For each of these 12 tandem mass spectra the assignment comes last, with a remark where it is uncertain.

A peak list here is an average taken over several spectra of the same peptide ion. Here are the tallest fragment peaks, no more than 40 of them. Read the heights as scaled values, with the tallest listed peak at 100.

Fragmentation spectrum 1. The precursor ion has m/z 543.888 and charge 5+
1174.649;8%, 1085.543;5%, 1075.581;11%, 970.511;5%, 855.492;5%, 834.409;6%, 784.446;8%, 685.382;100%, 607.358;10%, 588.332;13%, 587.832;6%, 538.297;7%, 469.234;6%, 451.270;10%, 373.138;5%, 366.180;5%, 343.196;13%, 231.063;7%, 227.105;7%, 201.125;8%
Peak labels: 227.11 is PE internal, 231.06 is DD internal, 343.20 is y5++, 366.18 is DLH internal, 373.14 is ADDA internal, 451.27 is y3, 469.23 is PELE internal, 538.30 is b9++, 587.83 is b10++, 588.33 is y4, 607.36 is b5, 685.38 is y5, 784.45 is y6, 855.49 is y7, 970.51 is y8, 1075.58 is b9, 1085.54 is y9, 1174.65 is b10
Candidate sequences:
#1 LKDLHPELEVIGTNADDAVPHYLR: very likely
Elemental formula: C121H191N33O38
Calculated monoisotopic mass: 2714.4028 Da
Protein match: Pyridoxal phosphate phosphatase YigL (yigL, P27848)

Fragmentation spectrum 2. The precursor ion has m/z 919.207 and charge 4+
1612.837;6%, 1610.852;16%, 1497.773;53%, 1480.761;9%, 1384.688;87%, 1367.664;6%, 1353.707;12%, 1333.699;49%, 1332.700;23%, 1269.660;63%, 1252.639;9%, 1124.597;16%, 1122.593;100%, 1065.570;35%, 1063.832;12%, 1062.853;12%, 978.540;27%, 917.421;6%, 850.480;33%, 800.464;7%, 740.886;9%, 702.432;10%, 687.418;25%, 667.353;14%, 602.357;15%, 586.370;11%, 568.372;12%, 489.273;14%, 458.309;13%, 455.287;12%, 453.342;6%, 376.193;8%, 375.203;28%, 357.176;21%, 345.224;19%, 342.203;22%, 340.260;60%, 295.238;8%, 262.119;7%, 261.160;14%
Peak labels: 261.16 is b2, 375.20 is b3, 800.46 is y7, 1062.85 is y27+++, 1353.71 is y12
Candidate sequences:
#1 LFNLPFNMNTFHQMWGVKDPQEAQNIINAQK: toss-up

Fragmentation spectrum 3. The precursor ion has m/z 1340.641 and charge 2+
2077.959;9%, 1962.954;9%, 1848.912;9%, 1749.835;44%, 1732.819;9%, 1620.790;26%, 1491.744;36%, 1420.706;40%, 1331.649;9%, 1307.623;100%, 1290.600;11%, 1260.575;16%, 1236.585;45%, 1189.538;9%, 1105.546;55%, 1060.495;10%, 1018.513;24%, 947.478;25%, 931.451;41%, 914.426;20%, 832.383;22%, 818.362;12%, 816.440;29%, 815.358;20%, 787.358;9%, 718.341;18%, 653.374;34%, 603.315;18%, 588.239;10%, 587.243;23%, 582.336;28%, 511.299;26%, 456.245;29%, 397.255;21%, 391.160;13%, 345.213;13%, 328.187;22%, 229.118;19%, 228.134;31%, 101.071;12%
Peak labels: 101.07 is Imm-Q, 228.13 is VQ internal, 229.12 is b2, 328.19 is b3, 391.16 is QFD internal, 397.26 is y3, 456.25 is b4, 511.30 is y4, 582.34 is y5, 603.32 is b5, 653.37 is y6, 718.34 is b6, 815.36 is b7-NH3, 816.44 is y7, 832.38 is b7, 914.43 is b8-NH3, 931.45 is b8, 947.48 is y8, 1018.51 is y9, 1060.50 is b9, 1105.55 is y10, 1189.54 is b10, 1236.59 is y11, 1260.58 is b11, 1290.60 is y12-NH3, 1307.62 is y12, 1420.71 is y13, 1491.74 is y14, 1620.79 is y15, 1732.82 is y16-NH3, 1749.84 is y16, 1848.91 is y17, 1962.95 is y18, 2077.96 is y19
Candidate sequences:
#1 LDVQFDNVEEAIAMSAMYAANHLK: near certain
Elemental formula: C117H182N30O38S2
Calculated monoisotopic mass: 2679.2673 Da
Protein match: Pyruvate kinase II (pykA, P21599)

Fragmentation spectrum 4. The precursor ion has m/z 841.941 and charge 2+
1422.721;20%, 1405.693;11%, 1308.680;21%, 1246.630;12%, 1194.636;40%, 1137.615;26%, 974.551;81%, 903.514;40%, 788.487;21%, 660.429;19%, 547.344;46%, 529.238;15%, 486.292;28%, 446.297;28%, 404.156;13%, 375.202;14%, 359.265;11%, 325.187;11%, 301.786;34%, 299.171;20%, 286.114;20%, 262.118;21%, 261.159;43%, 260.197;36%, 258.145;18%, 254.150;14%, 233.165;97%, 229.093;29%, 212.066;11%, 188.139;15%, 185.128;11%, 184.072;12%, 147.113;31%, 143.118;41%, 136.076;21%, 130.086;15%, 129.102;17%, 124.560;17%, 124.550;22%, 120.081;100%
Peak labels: 120.08 is Imm-F, 129.10 is y1-H2O, 130.09 is y1-NH3, 136.08 is Imm-Y, 147.11 is y1, 229.09 is NN internal, 233.17 is a2, 260.20 is y2, 261.16 is b2, 262.12 is FN internal, 286.11 is NNG internal, 359.27 is y3, 375.20 is b3, 446.30 is y4, 529.24 is b5-NH3, 547.34 is y5, 660.43 is y6, 788.49 is y7, 903.51 is y8, 974.55 is y9, 1137.62 is y10, 1194.64 is y11, 1308.68 is y12, 1422.72 is y13
Candidate sequences:
#1 LFNNGYADQITSVLK: near certain
Elemental formula: C76H119N19O24
Calculated monoisotopic mass: 1681.8675 Da
Protein match: Bifunctional aldehyde-alcohol dehydrogenase AdhE (adhE, P0A9Q7)

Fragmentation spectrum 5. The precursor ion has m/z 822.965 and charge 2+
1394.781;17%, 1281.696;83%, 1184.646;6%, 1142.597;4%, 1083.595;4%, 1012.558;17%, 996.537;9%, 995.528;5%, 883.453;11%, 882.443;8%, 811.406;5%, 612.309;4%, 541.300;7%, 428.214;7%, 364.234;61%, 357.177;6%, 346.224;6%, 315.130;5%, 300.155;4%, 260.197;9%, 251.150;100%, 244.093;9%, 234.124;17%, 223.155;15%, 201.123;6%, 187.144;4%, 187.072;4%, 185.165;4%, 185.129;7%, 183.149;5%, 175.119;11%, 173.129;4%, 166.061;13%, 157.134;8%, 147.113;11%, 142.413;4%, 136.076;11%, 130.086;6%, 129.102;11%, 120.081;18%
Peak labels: 157.13 is LA-CO internal, 175.12 is y1, 185.13 is LA internal, 223.16 is a2, 251.15 is b2, 346.22 is b3-H2O, 364.23 is b3, 995.53 is y8-NH3, 1012.56 is y8, 1083.60 is y9, 1184.65 is y10, 1281.70 is y11, 1394.78 is y12
Candidate sequences:
#1 LHLPTAPWQLLAER: very likely
Elemental formula: C77H121N21O19
Calculated monoisotopic mass: 1643.9148 Da
Protein match: N5-carboxyaminoimidazole ribonucleotide synthase (purK, P09029)

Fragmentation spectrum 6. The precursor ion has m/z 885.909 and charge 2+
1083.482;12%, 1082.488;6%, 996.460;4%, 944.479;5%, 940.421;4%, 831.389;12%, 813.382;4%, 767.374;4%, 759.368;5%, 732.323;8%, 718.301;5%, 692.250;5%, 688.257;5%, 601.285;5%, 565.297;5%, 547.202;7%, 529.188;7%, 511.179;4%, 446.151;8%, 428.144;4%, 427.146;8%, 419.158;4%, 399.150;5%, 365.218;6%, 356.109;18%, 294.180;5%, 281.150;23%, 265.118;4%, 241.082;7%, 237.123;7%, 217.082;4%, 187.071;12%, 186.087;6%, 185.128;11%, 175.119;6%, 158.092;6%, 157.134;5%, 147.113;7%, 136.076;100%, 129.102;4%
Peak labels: 136.08 is Imm-Y, 157.13 is a2, 185.13 is b2, 187.07 is GE internal, 217.08 is DT internal, 237.12 is TY-CO internal, 265.12 is TY internal, 281.15 is y2, 419.16 is TGEM internal, 601.29 is b6, 732.32 is b7, 813.38 is b8-H2O, 831.39 is b8, 940.42 is y9, 944.48 is b9
Candidate sequences:
#1 LAETGEMVIGSGEDTYV: very likely
Elemental formula: C75H119N17O30S
Calculated monoisotopic mass: 1769.8029 Da
Protein match: Flagellar motor switch protein FliG (fliG, P0ABZ1)

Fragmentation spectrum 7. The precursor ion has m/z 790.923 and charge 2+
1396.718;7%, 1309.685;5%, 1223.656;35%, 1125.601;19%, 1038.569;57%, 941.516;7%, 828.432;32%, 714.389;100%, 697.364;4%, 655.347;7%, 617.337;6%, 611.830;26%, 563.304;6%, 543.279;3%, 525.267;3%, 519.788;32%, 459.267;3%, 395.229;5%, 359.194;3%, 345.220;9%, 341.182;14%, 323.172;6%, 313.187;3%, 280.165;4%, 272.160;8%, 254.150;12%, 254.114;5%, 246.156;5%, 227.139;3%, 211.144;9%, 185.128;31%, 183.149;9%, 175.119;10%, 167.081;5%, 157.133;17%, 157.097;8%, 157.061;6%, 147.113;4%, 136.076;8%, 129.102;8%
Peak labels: 157.13 is a2, 175.12 is y1, 183.15 is PL-CO internal, 185.13 is b2, 211.14 is PL internal, 246.16 is y2, 254.15 is b3-H2O, 272.16 is b3, 341.18 is b4-H2O, 345.22 is y3, 359.19 is b4, 395.23 is PSPL internal, 459.27 is y4, 519.79 is y10++, 525.27 is b6-H2O, 543.28 is b6, 563.30 is y11++, 611.83 is y12++, 617.34 is y6, 655.35 is y13++, 697.36 is y7-NH3, 714.39 is y7, 828.43 is y8, 941.52 is y9, 1038.57 is y10, 1125.60 is y11, 1309.69 is y13, 1396.72 is y14
Candidate sequences:
#1 LASSPSPLNPGTNVAR: near certain
Elemental formula: C67H113N21O23
Calculated monoisotopic mass: 1579.8318 Da
Protein match: Class B acid phosphatase (aphA, P0AE22)

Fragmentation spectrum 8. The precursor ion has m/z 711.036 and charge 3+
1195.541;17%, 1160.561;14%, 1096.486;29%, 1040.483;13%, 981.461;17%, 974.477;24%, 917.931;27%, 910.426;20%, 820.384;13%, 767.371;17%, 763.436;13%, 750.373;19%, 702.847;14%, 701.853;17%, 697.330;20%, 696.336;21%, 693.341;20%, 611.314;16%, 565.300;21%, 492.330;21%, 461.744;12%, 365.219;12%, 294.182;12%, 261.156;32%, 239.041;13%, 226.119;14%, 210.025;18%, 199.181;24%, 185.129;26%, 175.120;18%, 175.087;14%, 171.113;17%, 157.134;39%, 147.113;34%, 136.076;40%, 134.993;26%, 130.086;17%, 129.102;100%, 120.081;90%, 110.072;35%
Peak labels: 110.07 is Imm-H, 120.08 is Imm-F, 129.10 is y1-H2O, 130.09 is y1-NH3, 147.11 is y1, 261.16 is y2, 461.74 is b8++, 492.33 is b4, 611.31 is b11++, 763.44 is y6, 820.38 is y14++
Candidate sequences:
#1 KIIHPM(ox)GEIDAM(ox)EFLINK: very likely
Elemental formula: C95H155N23O28S2
Calculated monoisotopic mass: 2130.0853 Da
Protein match: Transcription termination factor Rho (rho, P0AG30)

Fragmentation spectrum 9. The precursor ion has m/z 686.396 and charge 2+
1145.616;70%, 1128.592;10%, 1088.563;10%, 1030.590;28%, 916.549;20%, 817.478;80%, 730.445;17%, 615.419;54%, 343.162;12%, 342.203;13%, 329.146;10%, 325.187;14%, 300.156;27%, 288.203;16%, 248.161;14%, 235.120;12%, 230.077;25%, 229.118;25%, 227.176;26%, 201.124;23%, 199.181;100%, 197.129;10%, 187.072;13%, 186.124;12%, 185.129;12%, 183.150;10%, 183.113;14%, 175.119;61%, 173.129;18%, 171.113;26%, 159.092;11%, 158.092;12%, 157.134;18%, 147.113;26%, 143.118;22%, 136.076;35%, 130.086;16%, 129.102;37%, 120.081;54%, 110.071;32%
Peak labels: 158.09 is y1-NH3, 175.12 is y1, 199.18 is a2, 201.12 is ID-CO internal, 227.18 is b2, 229.12 is ID internal, 230.08 is DN internal, 288.20 is y2, 329.15 is DNV internal, 342.20 is b3, 343.16 is IDN internal, 615.42 is y5, 730.45 is y6, 817.48 is y7, 916.55 is y8, 1030.59 is y9, 1128.59 is y10-NH3, 1145.62 is y10
Candidate sequences:
#1 LIDNVSDTLILR: near certain
Elemental formula: C60H106N16O20
Calculated monoisotopic mass: 1370.7769 Da
Protein match: tRNA sulfurtransferase (thiI, P77718)

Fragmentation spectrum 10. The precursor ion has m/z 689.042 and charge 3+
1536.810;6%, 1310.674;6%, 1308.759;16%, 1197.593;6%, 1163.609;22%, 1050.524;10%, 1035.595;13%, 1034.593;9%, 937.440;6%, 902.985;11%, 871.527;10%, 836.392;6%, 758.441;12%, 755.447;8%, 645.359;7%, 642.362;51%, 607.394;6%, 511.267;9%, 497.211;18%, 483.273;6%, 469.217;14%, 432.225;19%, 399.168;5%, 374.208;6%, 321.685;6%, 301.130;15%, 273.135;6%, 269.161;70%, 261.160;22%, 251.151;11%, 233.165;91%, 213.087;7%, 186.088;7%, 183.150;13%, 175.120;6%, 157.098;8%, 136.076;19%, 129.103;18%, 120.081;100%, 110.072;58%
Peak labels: 110.07 is Imm-H, 120.08 is Imm-F, 136.08 is Imm-Y, 233.17 is a2, 251.15 is y2-H2O, 261.16 is b2, 269.16 is y2, 273.14 is YH-CO internal, 301.13 is YH internal, 321.69 is y5++, 374.21 is PLY internal, 432.23 is y3, 511.27 is PLYH internal, 642.36 is y5, 755.45 is y6, 902.99 is y16++, 1197.59 is b11, 1308.76 is y11, 1310.67 is b12
Candidate sequences:
#1 LFSTGNHPIETLLPLYHL: very likely
Elemental formula: C98H149N23O26
Calculated monoisotopic mass: 2064.1044 Da
Protein match: Protein/nucleic acid deglycase 1 (hchA, P31658)

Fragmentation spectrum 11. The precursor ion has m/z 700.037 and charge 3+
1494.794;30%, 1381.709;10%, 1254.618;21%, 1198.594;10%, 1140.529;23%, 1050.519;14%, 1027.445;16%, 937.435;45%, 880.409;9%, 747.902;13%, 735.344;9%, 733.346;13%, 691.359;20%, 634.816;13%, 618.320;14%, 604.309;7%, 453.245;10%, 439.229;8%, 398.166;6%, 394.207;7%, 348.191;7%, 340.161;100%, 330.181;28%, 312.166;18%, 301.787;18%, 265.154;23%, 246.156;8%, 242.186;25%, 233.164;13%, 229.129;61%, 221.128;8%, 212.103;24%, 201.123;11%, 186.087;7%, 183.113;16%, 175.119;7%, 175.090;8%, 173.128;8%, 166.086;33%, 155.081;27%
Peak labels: 166.09 is y1, 212.10 is PGG internal, 242.19 is b2, 265.15 is y2, 340.16 is PGGQ internal, 398.17 is PGQD internal, 439.23 is PGGQV internal, 604.31 is y6, 634.82 is b11++, 691.36 is b12++, 747.90 is b13++, 1381.71 is b12, 1494.79 is b13
Candidate sequences:
#1 LKPGQDSIHYEILPGGQVF: very likely
Elemental formula: C97H148N24O28
Calculated monoisotopic mass: 2097.0895 Da
Protein match: Antitoxin PrlF (prlF, P15373)

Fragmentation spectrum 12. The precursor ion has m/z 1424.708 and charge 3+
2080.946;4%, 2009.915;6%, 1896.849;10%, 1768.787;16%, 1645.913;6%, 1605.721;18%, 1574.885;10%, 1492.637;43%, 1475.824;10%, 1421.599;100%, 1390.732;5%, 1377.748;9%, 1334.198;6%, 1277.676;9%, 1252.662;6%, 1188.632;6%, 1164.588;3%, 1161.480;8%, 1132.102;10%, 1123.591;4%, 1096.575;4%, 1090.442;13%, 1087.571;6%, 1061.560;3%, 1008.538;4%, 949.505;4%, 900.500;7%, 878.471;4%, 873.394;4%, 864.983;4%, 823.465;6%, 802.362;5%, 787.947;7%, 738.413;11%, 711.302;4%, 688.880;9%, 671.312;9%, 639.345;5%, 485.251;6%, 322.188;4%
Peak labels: 322.19 is y2, 485.25 is y3, 639.35 is b12++, 671.31 is y5, 688.88 is b13++, 711.30 is y12++, 738.41 is b14++, 787.95 is b15++, 802.36 is y6, 823.47 is b16++, 864.98 is b17-H2O++, 873.39 is y7, 878.47 is b8, 900.50 is b18-H2O++, 949.51 is b9, 1008.54 is b20-H2O++, 1087.57 is b22-H2O++, 1090.44 is y9, 1096.58 is b22++, 1123.59 is b23-NH3++, 1132.10 is b23++, 1161.48 is y10, 1164.59 is b11, 1188.63 is b24++, 1252.66 is b25++, 1277.68 is b12, 1334.20 is b26++, 1390.73 is b27++, 1421.60 is y12, 1475.82 is b14, 1492.64 is y13, 1574.89 is b15, 1605.72 is y14, 1645.91 is b16, 1768.79 is y15, 1896.85 is y16, 2009.92 is y17, 2080.95 is y18
Candidate sequences:
#1 KLEEHGALANTIVVVATASESAALQYLAPYAGC(cam)AMGEYFR: near certain
Elemental formula: C190H295N49O59S2
Calculated monoisotopic mass: 4271.1031 Da
Protein match: ATP synthase subunit alpha (atpA, P0ABB0)

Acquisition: The sample was sourced from Escherichia coli. Fragmentation | HCD.